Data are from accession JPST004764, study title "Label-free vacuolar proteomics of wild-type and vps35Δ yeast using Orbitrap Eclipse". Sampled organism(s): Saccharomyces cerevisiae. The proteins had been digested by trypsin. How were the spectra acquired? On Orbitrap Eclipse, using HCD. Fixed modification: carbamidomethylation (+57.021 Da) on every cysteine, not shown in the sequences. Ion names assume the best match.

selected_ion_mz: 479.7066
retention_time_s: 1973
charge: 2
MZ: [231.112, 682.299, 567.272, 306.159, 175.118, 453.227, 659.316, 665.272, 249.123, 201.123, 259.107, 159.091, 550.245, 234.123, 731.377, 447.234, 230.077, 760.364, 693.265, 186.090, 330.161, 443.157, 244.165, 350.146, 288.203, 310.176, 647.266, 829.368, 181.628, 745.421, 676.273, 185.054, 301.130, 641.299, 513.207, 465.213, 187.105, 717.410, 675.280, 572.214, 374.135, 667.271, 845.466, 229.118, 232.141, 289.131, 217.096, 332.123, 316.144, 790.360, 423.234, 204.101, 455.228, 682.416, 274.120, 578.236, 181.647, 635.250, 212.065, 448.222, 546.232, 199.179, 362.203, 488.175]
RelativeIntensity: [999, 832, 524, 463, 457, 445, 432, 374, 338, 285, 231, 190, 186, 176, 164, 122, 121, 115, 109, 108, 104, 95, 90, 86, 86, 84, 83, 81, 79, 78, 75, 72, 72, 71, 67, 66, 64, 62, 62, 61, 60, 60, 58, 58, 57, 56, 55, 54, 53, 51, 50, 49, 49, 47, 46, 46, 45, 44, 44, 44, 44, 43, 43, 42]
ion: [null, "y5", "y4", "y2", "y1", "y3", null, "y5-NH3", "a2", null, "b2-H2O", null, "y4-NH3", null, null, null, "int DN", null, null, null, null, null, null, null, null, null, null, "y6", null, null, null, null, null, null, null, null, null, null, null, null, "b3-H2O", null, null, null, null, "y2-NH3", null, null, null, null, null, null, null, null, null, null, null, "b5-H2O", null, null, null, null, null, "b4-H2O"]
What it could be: {"EFDNFMR": "99%"}
Modifications: none; Formula: C42H59N11O13S; Calculated mass: 957.4015 Da; Error: -2.9 ppm; Matched intensity: 45%; Backbone bonds with an ion: 6 of 6; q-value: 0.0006; Source protein: Alpha-soluble NSF attachment protein (SEC17, P32602); Residues: 262-268; Protein's organism: Saccharomyces cerevisiae; Residues the ladder does not order: none